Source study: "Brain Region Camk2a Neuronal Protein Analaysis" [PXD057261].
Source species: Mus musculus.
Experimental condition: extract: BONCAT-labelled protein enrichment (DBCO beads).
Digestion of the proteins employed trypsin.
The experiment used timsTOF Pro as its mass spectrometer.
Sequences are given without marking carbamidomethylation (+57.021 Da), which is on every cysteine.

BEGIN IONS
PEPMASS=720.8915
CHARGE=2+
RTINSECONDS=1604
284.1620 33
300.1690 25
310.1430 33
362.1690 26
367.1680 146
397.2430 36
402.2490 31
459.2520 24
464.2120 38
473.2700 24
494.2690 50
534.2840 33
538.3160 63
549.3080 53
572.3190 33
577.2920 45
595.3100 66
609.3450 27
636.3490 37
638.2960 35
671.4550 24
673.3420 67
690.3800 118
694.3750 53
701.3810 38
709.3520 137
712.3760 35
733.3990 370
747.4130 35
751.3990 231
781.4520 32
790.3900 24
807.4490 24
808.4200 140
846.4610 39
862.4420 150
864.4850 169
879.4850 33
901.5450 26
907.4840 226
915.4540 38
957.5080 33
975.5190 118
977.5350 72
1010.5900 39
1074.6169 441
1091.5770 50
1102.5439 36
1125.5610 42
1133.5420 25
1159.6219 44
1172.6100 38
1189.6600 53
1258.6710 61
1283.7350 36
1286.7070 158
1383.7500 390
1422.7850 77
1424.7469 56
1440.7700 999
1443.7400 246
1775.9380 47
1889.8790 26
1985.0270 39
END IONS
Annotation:
494.2690  y4
595.3100  y5 +T
694.3750  y6 +V
751.3990  y7 +G
864.4850  y8 +L
1074.6169  y10 +PI
1189.6600  y11 +D
1286.7070  y12 +P
1383.7500  y13 +P
367.1680  b4
464.2120  b5 +P
577.2920  b6 +I
690.3800  b7 +L
747.4130  b8 +G
846.4610  b9 +V
733.3990  y7-H2O
1172.6100  y11-NH3
712.3760  precursor-NH3^2+
1440.7700  precursor
Sequence: GPPDPILGVTEAFK - 99%
PTMs: none
Elemental formula: C67H105N15O20
Matched intensity: 58%
Protein: Aspartate aminotransferase, mitochondrial (Got2, P05202)
Organism: Mus musculus
Precursor neutral mass: 1439.768 Da
Residues whose order the peaks leave open: E11-K14